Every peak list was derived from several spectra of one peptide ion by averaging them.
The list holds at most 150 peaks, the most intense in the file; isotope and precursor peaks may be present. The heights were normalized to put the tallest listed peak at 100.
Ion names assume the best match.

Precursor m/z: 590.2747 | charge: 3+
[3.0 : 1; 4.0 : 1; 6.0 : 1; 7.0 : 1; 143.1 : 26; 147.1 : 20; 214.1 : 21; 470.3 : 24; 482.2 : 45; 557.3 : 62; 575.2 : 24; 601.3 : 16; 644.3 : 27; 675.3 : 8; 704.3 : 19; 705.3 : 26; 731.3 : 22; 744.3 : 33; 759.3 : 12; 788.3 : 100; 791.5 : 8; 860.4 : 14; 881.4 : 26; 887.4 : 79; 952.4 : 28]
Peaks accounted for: 744.3 y6; 881.4 y7 +H; 952.4 y8 +A; 601.3 b6; 675.3 b13-H2O 2+
Putative peptide: LEN(deam)GADTDAHIDNNLR (probable)
Modified residues: deamidation on N3 | Formula: C71H113N23O30 | Calculated mass: 1767.8024 Da | Matched intensity: 17% | Backbone bonds with an ion: 4 of 15

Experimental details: Biological source: Zea mays. Fragmentation type: HCD. Expect fragment mass errors of up to 0.5 m/z.